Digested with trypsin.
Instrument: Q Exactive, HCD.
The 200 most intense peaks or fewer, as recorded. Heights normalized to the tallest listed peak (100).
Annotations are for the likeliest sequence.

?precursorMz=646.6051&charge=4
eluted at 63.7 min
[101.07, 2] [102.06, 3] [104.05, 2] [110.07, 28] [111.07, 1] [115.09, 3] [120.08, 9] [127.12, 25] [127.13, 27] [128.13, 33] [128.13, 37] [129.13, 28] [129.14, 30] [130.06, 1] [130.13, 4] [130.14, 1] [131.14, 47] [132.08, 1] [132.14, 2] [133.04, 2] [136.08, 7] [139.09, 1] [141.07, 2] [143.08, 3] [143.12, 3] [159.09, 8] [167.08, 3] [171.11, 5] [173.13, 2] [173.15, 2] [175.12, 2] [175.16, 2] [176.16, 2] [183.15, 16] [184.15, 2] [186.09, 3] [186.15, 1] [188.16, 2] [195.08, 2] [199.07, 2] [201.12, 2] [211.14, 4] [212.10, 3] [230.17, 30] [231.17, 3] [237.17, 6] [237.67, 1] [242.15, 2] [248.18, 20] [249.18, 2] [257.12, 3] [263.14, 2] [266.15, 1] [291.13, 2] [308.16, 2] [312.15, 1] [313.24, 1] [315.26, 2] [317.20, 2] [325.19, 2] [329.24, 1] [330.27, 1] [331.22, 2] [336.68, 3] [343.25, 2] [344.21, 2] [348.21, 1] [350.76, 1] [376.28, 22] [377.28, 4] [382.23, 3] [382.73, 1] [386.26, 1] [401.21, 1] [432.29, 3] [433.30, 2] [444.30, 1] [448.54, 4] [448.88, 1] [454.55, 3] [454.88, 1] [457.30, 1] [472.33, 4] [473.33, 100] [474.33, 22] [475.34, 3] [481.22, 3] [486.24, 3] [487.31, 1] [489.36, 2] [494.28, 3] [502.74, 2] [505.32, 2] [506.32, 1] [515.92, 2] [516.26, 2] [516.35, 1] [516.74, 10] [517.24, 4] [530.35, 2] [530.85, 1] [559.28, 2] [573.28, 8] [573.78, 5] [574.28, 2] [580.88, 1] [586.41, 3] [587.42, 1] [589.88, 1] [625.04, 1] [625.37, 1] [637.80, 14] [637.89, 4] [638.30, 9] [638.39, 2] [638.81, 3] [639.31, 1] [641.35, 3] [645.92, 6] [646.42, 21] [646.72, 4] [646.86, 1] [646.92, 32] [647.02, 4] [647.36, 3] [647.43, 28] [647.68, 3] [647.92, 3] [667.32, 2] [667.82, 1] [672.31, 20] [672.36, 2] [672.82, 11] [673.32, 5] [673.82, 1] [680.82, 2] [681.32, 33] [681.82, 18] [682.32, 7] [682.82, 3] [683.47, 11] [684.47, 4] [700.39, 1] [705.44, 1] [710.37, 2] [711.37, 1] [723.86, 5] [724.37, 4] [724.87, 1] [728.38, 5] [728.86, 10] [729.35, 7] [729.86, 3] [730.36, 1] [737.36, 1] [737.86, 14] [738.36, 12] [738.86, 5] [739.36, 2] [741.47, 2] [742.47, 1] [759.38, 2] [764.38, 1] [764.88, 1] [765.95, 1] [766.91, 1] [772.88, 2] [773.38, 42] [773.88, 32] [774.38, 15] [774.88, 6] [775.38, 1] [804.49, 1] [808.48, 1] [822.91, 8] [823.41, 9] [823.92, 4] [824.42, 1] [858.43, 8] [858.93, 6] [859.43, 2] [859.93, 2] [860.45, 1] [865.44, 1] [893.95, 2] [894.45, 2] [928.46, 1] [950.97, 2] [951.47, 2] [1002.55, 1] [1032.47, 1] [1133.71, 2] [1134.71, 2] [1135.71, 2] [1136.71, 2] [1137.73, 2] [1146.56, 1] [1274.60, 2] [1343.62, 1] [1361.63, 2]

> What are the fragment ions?
m/z 376.28: y1 +K[TMT6plex]
m/z 473.33: y2 +P
m/z 237.17: y2 2+
m/z 586.41: y3 +I
m/z 683.47: y4 +P
m/z 672.36: b4
m/z 336.68: b4 2+
m/z 401.21: b5 2+ +E
m/z 481.22: b6 2+ +C[Carbamidomethyl]
m/z 1032.47: b7 +A
m/z 516.74: b7 2+
m/z 573.28: b8 2+ +I
m/z 1274.60: b9 +E
m/z 637.80: b9 2+
m/z 1361.63: b10 +S
m/z 681.32: b10 2+
m/z 737.86: b11 2+ +I
m/z 773.38: b12 2+ +A
m/z 822.91: b13 2+ +V
m/z 858.43: b14 2+ +A
m/z 893.95: b15 2+ +A
m/z 950.97: b16 2+ +N
m/z 1343.62: b10-H2O
m/z 672.31: b10-H2O 2+
m/z 728.86: b11-H2O 2+
m/z 764.38: b12-H2O 2+
m/z 115.09: internal AA-CO
m/z 143.08: internal AA
m/z 143.12: internal AV-CO
m/z 171.11: internal AV
m/z 173.13: internal SI-CO
m/z 183.15: internal PI-CO
m/z 186.09: internal AN
m/z 201.12: internal SI
m/z 211.14: internal PI
m/z 212.10: internal NP
m/z 242.15: internal AVA
m/z 257.12: internal AAN
m/z 325.19: internal NPI
m/z 102.06: E immonium
m/z 133.04: C(cam) immonium
m/z 230.17: whole tag
m/z 127.12: reporter
m/z 127.13: reporter
m/z 128.13: reporter
m/z 128.13: reporter
m/z 129.13: reporter
m/z 129.14: reporter
m/z 130.13: reporter
m/z 130.14: reporter
m/z 131.14: reporter
m/z 132.14: reporter 13C
m/z 184.15: internal PI-CO 13C
m/z 231.17: whole tag 13C
m/z 237.67: y2 2+ 13C
m/z 377.28: y1 13C
m/z 474.33: y2 13C
m/z 475.34: y2 13C2
m/z 517.24: b7 2+ 13C
m/z 573.78: b8 2+ 13C
m/z 574.28: b8 2+ 13C2
m/z 587.42: y3 13C
m/z 638.30: b9 2+ 13C
m/z 638.81: b9 2+ 13C2
m/z 639.31: b9 2+ 13C3
m/z 672.82: b10-H2O 2+ 13C
m/z 673.32: b10-H2O 2+ 13C2
m/z 673.82: b10-H2O 2+ 13C3
m/z 681.82: b10 2+ 13C
m/z 682.32: b10 2+ 13C2
m/z 682.82: b10 2+ 13C3
m/z 684.47: y4 13C
m/z 729.35: b11-H2O 2+ 13C
m/z 729.86: b11-H2O 2+ 13C2
m/z 730.36: b11-H2O 2+ 13C3
m/z 738.36: b11 2+ 13C
m/z 738.86: b11 2+ 13C2
m/z 739.36: b11 2+ 13C3
m/z 764.88: b12-H2O 2+ 13C
m/z 773.88: b12 2+ 13C
m/z 774.38: b12 2+ 13C2
m/z 774.88: b12 2+ 13C3
m/z 823.41: b13 2+ 13C
m/z 823.92: b13 2+ 13C2
m/z 824.42: b13 2+ 13C3
m/z 858.93: b14 2+ 13C
m/z 859.43: b14 2+ 13C2
m/z 859.93: b14 2+ 13C3
m/z 951.47: b16 2+ 13C

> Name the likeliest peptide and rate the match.
[TMT6plex]-RGNDEC[Carbamidomethyl]AIESIAVAANPIPK[TMT6plex] - 0.99